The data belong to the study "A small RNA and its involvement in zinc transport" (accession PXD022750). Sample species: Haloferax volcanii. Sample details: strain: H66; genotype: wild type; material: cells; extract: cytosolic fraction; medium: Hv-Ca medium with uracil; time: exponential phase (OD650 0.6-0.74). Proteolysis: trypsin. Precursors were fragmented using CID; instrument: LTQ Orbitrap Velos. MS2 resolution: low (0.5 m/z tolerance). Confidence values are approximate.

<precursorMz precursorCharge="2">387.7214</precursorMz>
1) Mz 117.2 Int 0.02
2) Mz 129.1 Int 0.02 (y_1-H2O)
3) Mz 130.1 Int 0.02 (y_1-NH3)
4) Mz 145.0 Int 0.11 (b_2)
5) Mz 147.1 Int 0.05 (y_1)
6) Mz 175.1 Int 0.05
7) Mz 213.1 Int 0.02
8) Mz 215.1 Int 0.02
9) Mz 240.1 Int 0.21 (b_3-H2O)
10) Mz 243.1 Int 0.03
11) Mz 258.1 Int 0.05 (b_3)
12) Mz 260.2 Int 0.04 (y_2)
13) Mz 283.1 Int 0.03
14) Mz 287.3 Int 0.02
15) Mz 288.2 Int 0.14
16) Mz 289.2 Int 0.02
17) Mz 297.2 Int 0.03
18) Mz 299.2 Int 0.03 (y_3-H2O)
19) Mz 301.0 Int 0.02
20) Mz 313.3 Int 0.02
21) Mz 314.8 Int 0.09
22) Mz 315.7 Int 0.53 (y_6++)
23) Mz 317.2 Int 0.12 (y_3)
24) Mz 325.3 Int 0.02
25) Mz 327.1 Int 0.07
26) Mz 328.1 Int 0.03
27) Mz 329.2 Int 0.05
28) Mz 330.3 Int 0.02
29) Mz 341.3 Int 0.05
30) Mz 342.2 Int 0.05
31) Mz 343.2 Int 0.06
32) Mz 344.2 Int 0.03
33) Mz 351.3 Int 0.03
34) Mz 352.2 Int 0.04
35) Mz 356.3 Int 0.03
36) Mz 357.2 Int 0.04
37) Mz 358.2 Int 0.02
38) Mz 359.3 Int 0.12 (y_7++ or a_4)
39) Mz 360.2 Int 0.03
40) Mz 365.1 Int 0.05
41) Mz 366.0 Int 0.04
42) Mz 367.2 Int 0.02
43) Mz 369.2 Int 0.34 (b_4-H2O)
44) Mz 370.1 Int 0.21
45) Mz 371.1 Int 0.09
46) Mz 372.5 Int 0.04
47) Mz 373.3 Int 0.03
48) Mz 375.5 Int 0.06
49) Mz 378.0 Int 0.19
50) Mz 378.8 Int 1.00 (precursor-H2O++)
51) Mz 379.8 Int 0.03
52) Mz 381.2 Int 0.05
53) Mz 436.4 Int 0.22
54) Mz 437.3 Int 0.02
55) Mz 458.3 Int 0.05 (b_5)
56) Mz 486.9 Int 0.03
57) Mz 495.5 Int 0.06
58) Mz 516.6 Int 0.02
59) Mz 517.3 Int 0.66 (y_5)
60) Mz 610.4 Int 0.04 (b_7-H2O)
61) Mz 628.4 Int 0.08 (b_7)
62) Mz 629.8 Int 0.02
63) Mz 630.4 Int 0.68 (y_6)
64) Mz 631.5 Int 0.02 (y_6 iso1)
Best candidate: GSIEAGLK, 99%
Elemental formula: C33H59N9O12
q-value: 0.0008
Observed mass: 773.428 Da
Residues the ladder does not order: G1-S2, E4-A5